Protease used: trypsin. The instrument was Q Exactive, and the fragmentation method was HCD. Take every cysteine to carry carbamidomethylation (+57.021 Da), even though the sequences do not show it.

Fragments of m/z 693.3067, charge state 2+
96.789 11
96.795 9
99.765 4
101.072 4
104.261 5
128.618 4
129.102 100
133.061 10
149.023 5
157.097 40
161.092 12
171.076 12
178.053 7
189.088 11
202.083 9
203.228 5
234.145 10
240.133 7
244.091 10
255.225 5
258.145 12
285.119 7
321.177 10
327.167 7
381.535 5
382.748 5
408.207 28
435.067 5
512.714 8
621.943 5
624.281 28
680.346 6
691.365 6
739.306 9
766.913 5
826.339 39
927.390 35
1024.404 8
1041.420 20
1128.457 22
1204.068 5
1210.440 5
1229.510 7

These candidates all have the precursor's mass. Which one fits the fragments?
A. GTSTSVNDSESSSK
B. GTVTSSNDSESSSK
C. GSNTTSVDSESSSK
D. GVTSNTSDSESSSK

Choose D, GVTSNTSDSESSSK.

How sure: confident, 99%
Peak identities: 129.10 = a2; 157.10 = b2; 161.09 = TS-CO internal; 171.08 = TS-H2O internal; 189.09 = TS internal; 202.08 = SN internal; 234.15 = y2; 240.13 = b3-H2O; 258.15 = b3; 321.18 = y3; 327.17 = b4-H2O; 408.21 = y4; 512.71 = y10-NH3 2+; 624.28 = y6; 739.31 = y7; 826.34 = y8; 927.39 = y9; 1024.40 = y10-NH3; 1041.42 = y10; 1128.46 = y11; 1229.51 = y12